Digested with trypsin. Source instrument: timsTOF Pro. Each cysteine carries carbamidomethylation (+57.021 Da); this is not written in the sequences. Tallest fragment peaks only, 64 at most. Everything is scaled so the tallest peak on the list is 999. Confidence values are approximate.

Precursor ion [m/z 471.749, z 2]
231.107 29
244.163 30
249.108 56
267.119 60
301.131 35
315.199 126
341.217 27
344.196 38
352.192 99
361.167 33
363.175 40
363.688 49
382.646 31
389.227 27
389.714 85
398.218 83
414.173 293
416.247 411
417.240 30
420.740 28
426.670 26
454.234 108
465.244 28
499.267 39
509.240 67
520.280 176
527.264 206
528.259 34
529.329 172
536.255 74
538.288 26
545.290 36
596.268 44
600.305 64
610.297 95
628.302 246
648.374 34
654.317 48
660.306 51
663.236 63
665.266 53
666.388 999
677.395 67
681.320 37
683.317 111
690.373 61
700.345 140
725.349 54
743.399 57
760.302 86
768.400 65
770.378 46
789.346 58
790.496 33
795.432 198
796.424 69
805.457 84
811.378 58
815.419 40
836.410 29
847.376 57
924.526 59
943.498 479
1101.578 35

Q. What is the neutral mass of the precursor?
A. 941.483 Da; that is (m/z − 1.00728) times 2.

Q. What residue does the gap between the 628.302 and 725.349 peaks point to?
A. A difference of 97.047 is observed; it matches proline (P), residue mass 97.053.

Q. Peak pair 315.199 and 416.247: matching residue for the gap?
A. With a residue mass of 101.048, threonine (T) matches the gap of 101.048.

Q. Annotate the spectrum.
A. 315.199 = y(3); 416.247 = y(4); 529.329 = y(5); 666.388 = y(6); 795.432 = y(7); 398.218 = y(7)++; 414.173 = b(3); 628.302 = b(5); 725.349 = b(6); 648.374 = y(6)-H2O; 509.240 = b(4)-H2O; 610.297 = b(5)-H2O; 600.305 = a(5); 352.192 = int HIT

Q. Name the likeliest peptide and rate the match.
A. FEHITPAK (99%)

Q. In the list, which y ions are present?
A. y3, y4, y5, y6 and y7.